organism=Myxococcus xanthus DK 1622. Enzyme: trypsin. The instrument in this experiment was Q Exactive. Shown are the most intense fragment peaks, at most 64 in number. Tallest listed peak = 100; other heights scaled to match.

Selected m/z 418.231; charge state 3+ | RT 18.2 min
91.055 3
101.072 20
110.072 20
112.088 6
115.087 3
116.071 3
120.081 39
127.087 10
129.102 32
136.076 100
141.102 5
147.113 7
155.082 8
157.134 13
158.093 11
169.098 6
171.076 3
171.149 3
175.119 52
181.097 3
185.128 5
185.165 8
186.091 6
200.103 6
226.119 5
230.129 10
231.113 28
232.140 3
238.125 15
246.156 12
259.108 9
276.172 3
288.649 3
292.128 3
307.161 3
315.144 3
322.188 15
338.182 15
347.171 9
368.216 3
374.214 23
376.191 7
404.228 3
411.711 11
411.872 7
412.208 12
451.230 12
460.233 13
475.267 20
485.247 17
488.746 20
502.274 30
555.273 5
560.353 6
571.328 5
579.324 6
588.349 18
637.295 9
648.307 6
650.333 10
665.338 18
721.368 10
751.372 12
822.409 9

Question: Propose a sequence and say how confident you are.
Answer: KFQALYQQAR
Confidence in the match: 0.99
Alternative assignments: n/a

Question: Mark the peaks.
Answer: imm(Y) at 136.076; y1+ at 175.119; imm(F) at 120.081; y4+ at 502.274; y3+ at 374.214; b4+ at 475.267; imm(Q) at 101.072; b5+ at 588.349; y5+ at 665.338; y4-NH3+ at 485.247; internal-AL-CO at 157.134; y2+ at 246.156; y1-NH3+ at 158.093; internal-FQA at 347.171; y5-NH3+ at 648.307; a5+ at 560.353; internal-QA at 200.103; imm(R-NH3) at 112.088; internal-AL at 185.128; b5-NH3+ at 571.328; b3+ at 404.228; internal-YQ at 292.128; b2+ at 276.172
Likely also present: QFGPAGDKEFR [z=3] - y2+ at 322.188; y3+ at 451.230; y4+ at 579.324; y6+ at 751.372; y7+ at 822.409